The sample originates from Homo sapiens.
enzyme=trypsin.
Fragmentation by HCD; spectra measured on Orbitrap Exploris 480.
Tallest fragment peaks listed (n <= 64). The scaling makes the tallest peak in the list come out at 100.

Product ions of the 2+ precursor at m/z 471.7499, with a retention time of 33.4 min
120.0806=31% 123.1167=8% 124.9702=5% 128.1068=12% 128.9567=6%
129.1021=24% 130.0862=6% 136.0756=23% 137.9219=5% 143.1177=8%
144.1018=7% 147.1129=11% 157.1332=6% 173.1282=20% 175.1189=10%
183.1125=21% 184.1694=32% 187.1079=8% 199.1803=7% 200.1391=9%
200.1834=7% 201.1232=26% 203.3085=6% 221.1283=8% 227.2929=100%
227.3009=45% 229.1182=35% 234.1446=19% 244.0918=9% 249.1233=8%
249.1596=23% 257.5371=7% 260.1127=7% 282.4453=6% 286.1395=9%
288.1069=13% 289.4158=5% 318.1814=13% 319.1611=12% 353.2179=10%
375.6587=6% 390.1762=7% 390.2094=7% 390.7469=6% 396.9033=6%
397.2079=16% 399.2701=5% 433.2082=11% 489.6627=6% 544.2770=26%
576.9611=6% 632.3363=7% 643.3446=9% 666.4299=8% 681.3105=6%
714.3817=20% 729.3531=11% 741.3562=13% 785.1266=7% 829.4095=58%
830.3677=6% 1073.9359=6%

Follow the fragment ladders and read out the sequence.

The precursor, m/z 471.7499 with charge state 2+, has neutral mass 941.485 Da.

y-ion ladder, read starting at the C-terminus, from H2O plus a proton (19.018):
y1 147.1129: +128.0951 = K
y2 234.1446: +87.0317 = S
y3 397.2079: +163.0633 = Y
y4 544.2770: +147.0691 = F
y5 643.3446: +99.0676 = V
y6 714.3817: +71.0371 = A
y7 829.4095: +115.0278 = D
Taking the last y ion from MH+ leaves 113.08 = L/I

Answer: the peptide is IDAVFYSK, with calculated mass 941.486 Da. The masses do not tell L from I, so that choice is not read from the ladders.

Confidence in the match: high, 99%
Interpreted peaks: {"120.08": "Imm-F", "129.10": "y1-H2O", "130.09": "y1-NH3", "136.08": "Imm-Y", "147.11": "y1", "201.12": "a2", "229.12": "b2", "234.14": "y2", "286.14": "int DAV", "318.18": "int AVF", "397.21": "y3", "433.21": "int DAVF", "544.28": "y4", "643.34": "y5", "714.38": "y6", "829.41": "y7"}